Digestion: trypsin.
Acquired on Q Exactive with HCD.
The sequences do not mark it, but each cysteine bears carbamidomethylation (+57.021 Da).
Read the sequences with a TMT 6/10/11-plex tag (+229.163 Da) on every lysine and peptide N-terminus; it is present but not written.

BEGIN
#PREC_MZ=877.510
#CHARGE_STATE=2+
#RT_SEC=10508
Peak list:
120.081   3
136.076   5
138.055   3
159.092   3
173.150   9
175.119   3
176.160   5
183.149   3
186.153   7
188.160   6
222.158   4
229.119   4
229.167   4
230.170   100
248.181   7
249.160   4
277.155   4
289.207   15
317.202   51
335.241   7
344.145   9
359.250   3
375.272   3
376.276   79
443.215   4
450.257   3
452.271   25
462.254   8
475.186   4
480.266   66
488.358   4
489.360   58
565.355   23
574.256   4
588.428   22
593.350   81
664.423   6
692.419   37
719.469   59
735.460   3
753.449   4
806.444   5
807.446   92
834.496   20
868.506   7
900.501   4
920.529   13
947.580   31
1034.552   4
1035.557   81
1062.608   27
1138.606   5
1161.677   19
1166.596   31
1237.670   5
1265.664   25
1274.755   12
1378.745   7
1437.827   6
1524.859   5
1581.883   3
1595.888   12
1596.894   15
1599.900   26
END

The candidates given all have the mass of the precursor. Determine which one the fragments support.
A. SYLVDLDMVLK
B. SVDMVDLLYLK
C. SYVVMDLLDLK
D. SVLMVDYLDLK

Chosen: A (SYLVDLDMVLK). Matched b and y ion counts: 20 for A, 6 for B, 8 for C and 6 for D.

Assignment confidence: confident, 99%
Explained peaks:
230.17 intact tag
807.45 b5
1035.56 b7
593.35 b3
376.28 y1
480.27 b2
719.47 y4
489.36 y2
317.20 b1
692.42 b4
1166.60 b8
947.58 y6
1062.61 y7
1265.66 b9
452.27 a2
565.36 a3
588.43 y3
834.50 y5
1161.68 y8
289.21 a1
920.53 b6
1274.76 y9
344.15 int(DLD)
462.25 b2-H2O
1378.75 b10
868.51 p-H2O^2
1437.83 y10
664.42 a4
136.08 Y immonium
1138.61 a8
1237.67 a9
475.19 int(DLDM)
229.12 int(DL)
277.16 int(YL)
443.22 int(VDLD)
249.16 int(YL-CO)
359.25 y1-NH3